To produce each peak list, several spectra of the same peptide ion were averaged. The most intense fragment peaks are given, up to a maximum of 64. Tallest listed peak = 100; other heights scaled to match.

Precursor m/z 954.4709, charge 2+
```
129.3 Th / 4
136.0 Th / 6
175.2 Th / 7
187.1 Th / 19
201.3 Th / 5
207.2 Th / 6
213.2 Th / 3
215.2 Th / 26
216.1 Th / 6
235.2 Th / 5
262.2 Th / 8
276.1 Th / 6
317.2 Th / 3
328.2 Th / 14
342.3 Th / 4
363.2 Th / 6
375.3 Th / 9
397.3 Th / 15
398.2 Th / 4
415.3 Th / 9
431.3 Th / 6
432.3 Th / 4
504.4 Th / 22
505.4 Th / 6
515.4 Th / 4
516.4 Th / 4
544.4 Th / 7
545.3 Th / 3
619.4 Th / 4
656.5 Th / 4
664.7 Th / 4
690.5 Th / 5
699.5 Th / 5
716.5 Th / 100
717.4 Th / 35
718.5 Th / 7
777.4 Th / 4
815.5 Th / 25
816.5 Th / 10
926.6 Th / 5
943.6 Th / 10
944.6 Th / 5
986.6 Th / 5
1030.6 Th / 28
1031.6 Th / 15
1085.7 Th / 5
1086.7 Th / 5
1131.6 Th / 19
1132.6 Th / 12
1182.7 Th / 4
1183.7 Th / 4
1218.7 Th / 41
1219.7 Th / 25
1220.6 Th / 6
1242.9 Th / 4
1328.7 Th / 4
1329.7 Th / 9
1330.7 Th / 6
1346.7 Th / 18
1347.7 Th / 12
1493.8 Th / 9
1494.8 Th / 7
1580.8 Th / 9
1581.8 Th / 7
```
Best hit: DVLSFQSTSQVPDELSR (confidence 0.99)
Monoisotopic mass: 1906.9272 Da; Intensity explained: 82%; Backbone bonds with an ion: 15 of 16
Fragment matches:
  175.2 y1
  187.1 a2
  215.2 b2
  262.2 y2
  328.2 b3
  375.3 y3
  397.3 b4-18
  415.3 b4
  504.4 y4
  505.4 y4 iso1
  544.4 b5-18
  619.4 y5
  690.5 b6
  699.5 y6-17
  716.5 y6
  717.4 y6 iso1
  777.4 b7
  815.5 y7
  816.5 y7 iso1
  926.6 y8-17
  943.6 y8
  944.6 y8 iso1
  1030.6 y9
  1031.6 y9 iso1
  1131.6 y10
  1132.6 y10 iso1
  1218.7 y11
  1219.7 y11 iso1
  1328.7 y12-18
  1329.7 y12-17
  1330.7 y12-17 iso1
  1346.7 y12
  1347.7 y12 iso1
  1493.8 y13
  1494.8 y13 iso1
  1580.8 y14
  1581.8 y14 iso1

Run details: The sample was taken from Zea mays. The fragmentation method was HCD. Low-resolution MS/MS; allow 0.5 m/z on fragment masses.